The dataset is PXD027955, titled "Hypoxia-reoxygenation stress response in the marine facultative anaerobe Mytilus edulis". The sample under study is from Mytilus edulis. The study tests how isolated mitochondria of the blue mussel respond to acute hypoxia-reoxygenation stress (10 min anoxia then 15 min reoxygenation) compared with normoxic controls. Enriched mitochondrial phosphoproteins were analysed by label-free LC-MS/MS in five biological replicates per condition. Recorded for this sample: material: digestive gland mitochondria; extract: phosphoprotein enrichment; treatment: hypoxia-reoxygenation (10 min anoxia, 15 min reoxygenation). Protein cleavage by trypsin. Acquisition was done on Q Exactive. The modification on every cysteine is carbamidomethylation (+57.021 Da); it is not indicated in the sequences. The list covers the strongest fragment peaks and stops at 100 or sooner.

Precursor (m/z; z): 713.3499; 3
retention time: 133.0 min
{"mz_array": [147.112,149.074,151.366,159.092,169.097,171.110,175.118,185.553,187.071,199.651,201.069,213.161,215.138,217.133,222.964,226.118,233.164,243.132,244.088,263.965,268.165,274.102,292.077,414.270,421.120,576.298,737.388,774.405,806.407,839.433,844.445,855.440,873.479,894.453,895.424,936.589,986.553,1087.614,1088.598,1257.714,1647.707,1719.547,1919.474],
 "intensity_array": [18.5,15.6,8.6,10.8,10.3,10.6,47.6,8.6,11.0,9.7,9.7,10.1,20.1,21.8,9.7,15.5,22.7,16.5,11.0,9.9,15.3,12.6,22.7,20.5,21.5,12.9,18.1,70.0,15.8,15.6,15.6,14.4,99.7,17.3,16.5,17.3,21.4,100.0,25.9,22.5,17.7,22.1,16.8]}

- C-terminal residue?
  Arginine, symbol R.

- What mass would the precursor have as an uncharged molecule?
  That works out to 2137.028 Da: (m/z − 1.00728) × 3.

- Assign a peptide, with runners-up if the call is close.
  MCEIMSEGITLVEDINKR - firm

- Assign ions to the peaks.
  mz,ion
171.110,int GI
175.118,y1
187.071,int EG
213.161,int LV
215.138,int IT
243.132,int EI
274.102,int SEG
292.077,b2
421.120,b3
737.388,y13²⁺
774.405,y6
873.479,y7
986.553,y8
1087.614,y9
1257.714,y11

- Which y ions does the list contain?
  y1, y6, y7, y8, y9, y11 and y13.

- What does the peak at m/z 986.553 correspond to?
  Ion y8 is the peak at m/z 986.553: the last 8 residues (LVEDINKR), charge 1+.